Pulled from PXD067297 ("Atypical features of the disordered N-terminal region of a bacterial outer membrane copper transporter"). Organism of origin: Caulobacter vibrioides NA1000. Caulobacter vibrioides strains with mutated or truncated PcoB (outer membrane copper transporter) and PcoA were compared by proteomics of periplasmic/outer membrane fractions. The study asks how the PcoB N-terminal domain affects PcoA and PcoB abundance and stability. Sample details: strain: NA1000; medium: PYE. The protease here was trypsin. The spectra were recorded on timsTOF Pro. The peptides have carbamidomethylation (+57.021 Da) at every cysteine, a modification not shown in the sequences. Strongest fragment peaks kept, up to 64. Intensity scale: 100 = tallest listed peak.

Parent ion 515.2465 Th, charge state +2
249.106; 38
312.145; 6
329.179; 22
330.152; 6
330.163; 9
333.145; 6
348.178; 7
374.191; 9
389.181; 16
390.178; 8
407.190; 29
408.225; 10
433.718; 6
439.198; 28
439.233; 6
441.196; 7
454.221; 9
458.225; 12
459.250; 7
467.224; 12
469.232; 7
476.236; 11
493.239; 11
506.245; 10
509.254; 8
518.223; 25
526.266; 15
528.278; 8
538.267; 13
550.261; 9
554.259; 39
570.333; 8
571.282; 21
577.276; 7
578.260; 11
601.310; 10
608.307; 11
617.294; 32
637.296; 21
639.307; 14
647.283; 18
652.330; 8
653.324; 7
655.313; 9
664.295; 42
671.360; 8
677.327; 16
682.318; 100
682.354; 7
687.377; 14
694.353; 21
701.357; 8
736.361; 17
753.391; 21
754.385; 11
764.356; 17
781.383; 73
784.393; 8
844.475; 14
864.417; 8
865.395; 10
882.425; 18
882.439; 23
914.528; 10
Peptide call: DKYFQVTE (high, 98%)
Mods: none; Calculated mass: 1028.4815 Da; Error: -2.9 ppm; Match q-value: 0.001; Protein: Thiol:disulfide interchange protein dsbA (CCNA_00379, A0A0H3C562); Residues: 104-111; Species: Caulobacter vibrioides; Measured neutral mass: 1028.478 Da; Cleavage: one end was not made by the enzyme; Stretches of unproven order: D1-Y3
Fragment matches:
249.106: y2
348.178: y3
476.236: y4
407.190: b3
554.259: b4
682.318: b5
781.383: b6
882.439: b7
330.163: y3-H2O
458.225: y4-H2O
389.181: b3-H2O
333.145: b5-NH3++
764.356: b6-NH3
864.417: b7-H2O
865.395: b7-NH3
526.266: a4
753.391: a6
506.245: p-H2O++
329.179: QVT internal
439.198: YFQ internal
439.233: KYF internal
538.267: YFQV internal